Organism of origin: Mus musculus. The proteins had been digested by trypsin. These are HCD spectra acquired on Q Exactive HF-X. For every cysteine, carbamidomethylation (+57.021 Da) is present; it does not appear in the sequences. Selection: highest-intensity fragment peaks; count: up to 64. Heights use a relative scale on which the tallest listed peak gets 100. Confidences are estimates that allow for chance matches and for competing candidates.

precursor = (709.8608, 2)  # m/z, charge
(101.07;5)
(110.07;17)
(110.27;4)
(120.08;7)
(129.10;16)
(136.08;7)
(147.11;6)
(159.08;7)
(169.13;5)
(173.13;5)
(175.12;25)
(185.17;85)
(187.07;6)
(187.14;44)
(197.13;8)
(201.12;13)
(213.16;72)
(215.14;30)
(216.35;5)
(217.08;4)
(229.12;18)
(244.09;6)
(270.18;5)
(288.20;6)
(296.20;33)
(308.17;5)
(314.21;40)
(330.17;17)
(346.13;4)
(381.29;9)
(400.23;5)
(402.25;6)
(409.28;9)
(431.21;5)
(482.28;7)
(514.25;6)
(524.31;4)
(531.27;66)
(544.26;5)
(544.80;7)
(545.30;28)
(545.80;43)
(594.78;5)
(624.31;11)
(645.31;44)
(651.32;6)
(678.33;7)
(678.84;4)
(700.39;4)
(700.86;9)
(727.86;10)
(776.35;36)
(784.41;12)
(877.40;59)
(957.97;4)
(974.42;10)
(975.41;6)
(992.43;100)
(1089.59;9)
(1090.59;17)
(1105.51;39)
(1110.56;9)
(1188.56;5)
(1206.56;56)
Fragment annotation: y1 (175.12); y4 (531.27); y5 (645.31); y6 (776.35); y7 (877.40); y8 (992.43); y9 (1105.51); y10 (1206.56); b2 (213.16); b3 (314.21); y4-NH3 (514.25); y8-H2O (974.42); y8-NH3 (975.41); y9-H2O 2+ (544.26); y10-H2O (1188.56); y10-H2O 2+ (594.78); y11-H2O 2+ (651.32); b3-H2O (296.20); b4-H2O (409.28); b5-H2O (524.31); a2 (185.17); parent-H2O 2+ (700.86); int(LT-CO) (187.14); int(LT-H2O) (197.13); int(LD-CO) (201.12); int(LT) (215.14); int(DT) (217.08); int(LD) (229.12); int(TLD) (330.17); int(TLDT) (431.21)
Peptide: VLTLDTMNPCVR, 99%
Precursor mass error: +0.9 ppm | Intensity explained: 74% | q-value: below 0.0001 | From protein: Alanine aminotransferase 1 (Gpt, Q8QZR5) | Position in protein: 20-31 | Measured neutral mass: 1417.707 Da